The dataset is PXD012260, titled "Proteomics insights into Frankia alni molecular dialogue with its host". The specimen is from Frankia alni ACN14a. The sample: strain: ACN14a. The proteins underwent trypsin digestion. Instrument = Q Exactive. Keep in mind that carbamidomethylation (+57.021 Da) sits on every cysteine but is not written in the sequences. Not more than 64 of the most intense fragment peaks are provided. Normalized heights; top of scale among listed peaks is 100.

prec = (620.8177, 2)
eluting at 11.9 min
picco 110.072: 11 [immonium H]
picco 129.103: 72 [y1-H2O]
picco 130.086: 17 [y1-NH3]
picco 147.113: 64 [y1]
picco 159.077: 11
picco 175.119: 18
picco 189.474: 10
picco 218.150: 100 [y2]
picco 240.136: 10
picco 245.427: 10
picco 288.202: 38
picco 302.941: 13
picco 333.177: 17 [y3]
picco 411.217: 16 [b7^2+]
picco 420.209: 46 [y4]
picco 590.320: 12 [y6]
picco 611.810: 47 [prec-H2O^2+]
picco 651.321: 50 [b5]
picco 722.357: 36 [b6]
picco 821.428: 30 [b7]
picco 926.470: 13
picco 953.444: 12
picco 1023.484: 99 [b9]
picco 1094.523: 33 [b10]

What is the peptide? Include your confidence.
HRIEDAVSN[Deamidated]AK - 0.99

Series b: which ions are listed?
b5, b6, b7, b9 and b10.

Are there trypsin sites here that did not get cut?
1 (after R2).

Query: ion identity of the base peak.
The m/z 218.150 peak is y2, meaning the last 2 residues (AK), charge 1+.

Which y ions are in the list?
y1, y2, y3, y4 and y6.